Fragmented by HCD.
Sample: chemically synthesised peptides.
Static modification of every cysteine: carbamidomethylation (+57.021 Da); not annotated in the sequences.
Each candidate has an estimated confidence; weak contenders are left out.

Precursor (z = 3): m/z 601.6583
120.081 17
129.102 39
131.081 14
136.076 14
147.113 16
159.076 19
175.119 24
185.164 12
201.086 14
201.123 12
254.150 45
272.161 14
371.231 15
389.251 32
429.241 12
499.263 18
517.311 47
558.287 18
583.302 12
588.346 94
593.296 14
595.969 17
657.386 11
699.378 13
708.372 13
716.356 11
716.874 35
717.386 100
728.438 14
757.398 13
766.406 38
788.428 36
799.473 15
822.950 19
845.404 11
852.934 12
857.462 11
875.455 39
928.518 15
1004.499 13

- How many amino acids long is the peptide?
  Length: 18 residues.

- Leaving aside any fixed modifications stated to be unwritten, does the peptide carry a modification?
  None to report.

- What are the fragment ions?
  {"131.081": "a2", "159.076": "b2", "175.119": "y1", "201.086": "int AE", "201.123": "int SL", "254.150": "b3-18", "272.161": "b3", "371.231": "b4", "389.251": "y3", "499.263": "b11-18(2+)", "517.311": "y4", "588.346": "y5", "657.386": "b7", "699.378": "y6-18", "708.372": "y14-17(2+)", "716.874": "y14(2+)", "717.386": "y6", "728.438": "b8", "757.398": "y15-18(2+)", "766.406": "y15(2+)", "788.428": "y7", "799.473": "b9", "822.950": "y16(2+)", "857.462": "y8-18", "875.455": "y8", "928.518": "b10", "1004.499": "y9"}

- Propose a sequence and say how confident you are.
  #1 ASLVSKAAAESAEAQTIR (99%)

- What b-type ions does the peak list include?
  b2, b3, b4, b7, b8, b9 and b10.

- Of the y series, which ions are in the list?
  y1, y3, y4, y5, y6, y7, y8, y9, y14, y15 and y16.